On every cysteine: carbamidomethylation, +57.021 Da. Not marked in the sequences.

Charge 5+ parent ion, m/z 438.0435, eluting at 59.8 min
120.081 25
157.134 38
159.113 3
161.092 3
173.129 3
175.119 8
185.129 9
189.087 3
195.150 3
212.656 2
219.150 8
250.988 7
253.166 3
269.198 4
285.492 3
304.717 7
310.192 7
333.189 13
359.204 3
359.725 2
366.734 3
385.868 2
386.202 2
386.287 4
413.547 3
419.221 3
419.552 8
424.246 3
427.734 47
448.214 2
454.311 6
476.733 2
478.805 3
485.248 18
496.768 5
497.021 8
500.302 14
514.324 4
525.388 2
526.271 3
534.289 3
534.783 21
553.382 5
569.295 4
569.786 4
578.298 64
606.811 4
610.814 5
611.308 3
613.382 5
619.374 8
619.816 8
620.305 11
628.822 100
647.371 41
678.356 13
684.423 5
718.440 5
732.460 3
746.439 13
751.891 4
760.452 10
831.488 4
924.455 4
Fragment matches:
  175.12 y1 +R
  333.19 y3 +SA
  448.21 y4 +D
  359.20 y6^2 +LR
  427.73 y7^2 +H
  285.49 y7^3
  485.25 y8^2 +D
  534.78 y9^2 +V
  578.30 y10^2 +S
  385.87 y10^3
  628.82 y11^2 +T
  419.55 y11^3
  678.36 y12^2 +V
  751.89 y13^2 +F
  185.13 b2 +AL
  454.31 b4 +LR
  553.38 b5 +V
  684.42 b6 +M
  831.49 b7 +F
  419.22 y7-NH3^2
  476.73 y8-NH3^2
  526.27 y9-NH3^2
  569.30 y10-H2O^2
  569.79 y10-NH3^2
  619.82 y11-H2O^2
  620.31 y11-NH3^2
  219.15 b4-NH3^2
  157.13 a2
  525.39 a5
  161.09 internal TS-CO
  189.09 internal TS
  500.30 internal LRVM
  534.29 internal RVMF
  120.08 Imm-F
  386.20 y10^3+i
Rank 1: ALLRVMFVTSVDHLRDSAR - almost certain, 99%
Mods: none | Theoretical neutral mass: 2185.1790 Da | Share of listed intensity explained: 73% | Protein's organism: Homo sapiens | Order not shown by the fragments: A1-L2, L3-R4, L14-R15, S17-A18

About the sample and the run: Material from Homo sapiens was analysed. Protein cleavage by trypsin. Frag. method: HCD.